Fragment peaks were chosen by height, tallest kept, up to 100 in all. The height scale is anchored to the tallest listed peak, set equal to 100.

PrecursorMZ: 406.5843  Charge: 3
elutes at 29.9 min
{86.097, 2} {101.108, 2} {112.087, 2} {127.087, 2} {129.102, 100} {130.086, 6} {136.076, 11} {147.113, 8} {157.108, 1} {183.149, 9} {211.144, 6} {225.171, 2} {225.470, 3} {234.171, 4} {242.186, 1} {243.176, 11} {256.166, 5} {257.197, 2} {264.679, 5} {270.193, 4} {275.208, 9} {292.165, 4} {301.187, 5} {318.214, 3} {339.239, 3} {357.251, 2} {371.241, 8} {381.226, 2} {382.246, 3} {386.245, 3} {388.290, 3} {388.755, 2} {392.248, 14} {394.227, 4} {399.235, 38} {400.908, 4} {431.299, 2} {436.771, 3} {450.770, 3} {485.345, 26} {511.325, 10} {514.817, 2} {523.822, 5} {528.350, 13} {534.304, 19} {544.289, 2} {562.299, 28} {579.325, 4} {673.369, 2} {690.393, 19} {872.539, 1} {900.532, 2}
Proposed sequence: RLEYKPIK[Carbamyl]K (good, 90%)
Mods: carbamylation on K8; Theoretical neutral mass: 1216.7292 Da; Precursor mass error: +1.5 ppm; Taxon: Homo sapiens; Stretches of unproven order: R1-L2
Peak labels: y1 147.113, y2 318.214, y3 431.299, y4 528.350, y4++ 264.679, b2 270.193, b3 399.235, b4 562.299, b5 690.393, b6++ 394.227, b7 900.532, b7++ 450.770, y1-H2O 129.102, y1-NH3 130.086, y2-NH3 301.187, y4-NH3 511.325, y4-NH3++ 256.166, b2-NH3++ 127.087, b3-H2O 381.226, b4-H2O 544.289, b5-NH3 673.369, a3 371.241, a4 534.304, a7 872.539, p-NH3+++ 400.908, PI-CO internal 183.149, PI internal 211.144, YK internal 292.165, KPI internal 339.239, PIK[Carbamyl] internal 382.246, Imm-L/I 86.097, Imm-K 101.108, Imm-R-NH3 112.087, Imm-Y 136.076

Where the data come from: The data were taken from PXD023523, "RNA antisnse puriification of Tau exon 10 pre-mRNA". The sample derives from Homo sapiens. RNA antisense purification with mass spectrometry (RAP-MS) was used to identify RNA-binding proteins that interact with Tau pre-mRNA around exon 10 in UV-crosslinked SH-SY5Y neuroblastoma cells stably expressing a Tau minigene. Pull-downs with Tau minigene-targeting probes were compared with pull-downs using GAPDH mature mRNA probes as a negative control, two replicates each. Recorded for this sample: strain: SH-SY5Y; material: cells; genotype: stably expressing Tau minigene; treatment: GAPDH mRNA probe pull-down (control); extract: RNA antisense purification after UV crosslinking. Digested with trypsin. How were the spectra acquired? On Q Exactive HF, using HCD.